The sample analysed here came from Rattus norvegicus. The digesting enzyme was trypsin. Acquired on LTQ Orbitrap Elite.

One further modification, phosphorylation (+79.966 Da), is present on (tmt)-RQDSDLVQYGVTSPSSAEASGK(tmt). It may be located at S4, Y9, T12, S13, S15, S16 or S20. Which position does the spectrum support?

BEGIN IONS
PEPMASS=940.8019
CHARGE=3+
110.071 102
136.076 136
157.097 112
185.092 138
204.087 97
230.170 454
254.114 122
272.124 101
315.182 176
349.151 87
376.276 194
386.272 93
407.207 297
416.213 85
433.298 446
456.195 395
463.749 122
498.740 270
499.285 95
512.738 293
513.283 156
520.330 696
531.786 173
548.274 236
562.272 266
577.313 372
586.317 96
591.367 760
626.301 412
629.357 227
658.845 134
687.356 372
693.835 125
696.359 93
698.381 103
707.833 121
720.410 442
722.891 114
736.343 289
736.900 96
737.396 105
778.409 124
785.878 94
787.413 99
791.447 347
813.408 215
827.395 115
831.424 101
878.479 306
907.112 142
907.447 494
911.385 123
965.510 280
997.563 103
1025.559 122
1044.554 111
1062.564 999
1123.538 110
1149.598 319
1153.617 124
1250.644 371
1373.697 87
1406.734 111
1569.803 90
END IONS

Modified at S4: (tmt)-RQDS(ph)DLVQYGVTSPSSAEASGK(tmt). Agreement with b5²⁺ at 456.195, b6²⁺ at 512.738 and b8²⁺ at 626.301 is found for S4 but not for Y9. Agreement with b5²⁺ at 456.195, b8²⁺ at 626.301 and y11 at 1250.644 is found for S4 but not for T12. The ion evidence from b5²⁺ at 456.195, b8²⁺ at 626.301 and y11 at 1250.644 matches a modified S4 and not a modification on S13.

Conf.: 99%
Peak assignments:
1062.564  y9
591.367  y4
520.330  y3
230.170  tag ion
433.298  y2
720.410  y5
626.301  b8²⁺
456.195  b5²⁺
577.313  b8-H3PO4²⁺
687.356  b10-H3PO4²⁺
1250.644  y11
791.447  y6
1149.598  y10
878.479  y7
407.207  b5-H3PO4²⁺
512.738  b6²⁺
736.343  b10²⁺
965.510  y8
562.272  b7²⁺
629.357  b3
813.408  b5-H3PO4
376.276  y1
315.182  b3²⁺
531.786  y9²⁺
513.283  b7-H3PO4²⁺
185.092  internal SP
136.076  imm. Y
658.845  b9-H3PO4²⁺
1153.617  b8-H3PO4
911.385  b5
254.114  internal SPS-H2O
1025.559  b7-H3PO4
463.749  b6-H3PO4²⁺
707.833  b9²⁺
827.395  b12-H2O²⁺
157.097  internal GV
1044.554  y9-H2O
1406.734  y13
1123.538  b7
698.381  b4-H3PO4
272.124  internal SPS
787.413  b12-H3PO4²⁺
785.878  b11²⁺
386.272  b1
1569.803  y14
1373.697  b10-H3PO4
349.151  internal QYG